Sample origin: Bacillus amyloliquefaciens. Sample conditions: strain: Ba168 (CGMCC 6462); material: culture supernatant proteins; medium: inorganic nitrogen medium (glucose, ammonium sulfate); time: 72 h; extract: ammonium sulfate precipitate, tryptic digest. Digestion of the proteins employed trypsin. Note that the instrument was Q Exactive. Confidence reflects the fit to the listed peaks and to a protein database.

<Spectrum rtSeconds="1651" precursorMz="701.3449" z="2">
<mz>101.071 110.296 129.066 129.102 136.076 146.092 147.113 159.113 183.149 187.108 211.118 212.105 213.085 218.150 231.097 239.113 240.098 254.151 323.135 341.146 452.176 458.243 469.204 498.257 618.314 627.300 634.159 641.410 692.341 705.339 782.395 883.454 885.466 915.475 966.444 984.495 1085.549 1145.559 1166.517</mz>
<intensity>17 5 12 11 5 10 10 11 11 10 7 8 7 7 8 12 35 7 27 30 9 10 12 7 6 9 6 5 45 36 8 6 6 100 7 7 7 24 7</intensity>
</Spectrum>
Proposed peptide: QQTEPLSAEEAAK, probability 99%
Elemental formula: C58H96N16O24
Theoretical neutral mass: 1400.6783 Da
Backbone bonds with an ion: 6 of 12
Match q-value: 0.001
Measured neutral mass: 1400.675 Da
Order not fixed by the main ion series: T3-E4, P5-L6, A8-A11
Annotation:
147.113	y1
218.150	y2
618.314	y6
705.339	y7
915.475	y9
458.243	y9++
1145.559	y11
129.102	y1-H2O
239.113	b2-H2O
240.098	b2-NH3
341.146	b3-NH3
469.204	b4-H2O
966.444	b9-H2O
1166.517	b11-H2O
101.071	a1
692.341	p-H2O++
213.085	int. TE-H2O
231.097	int. TE
498.257	int. PLSAE
627.300	int. PLSAEE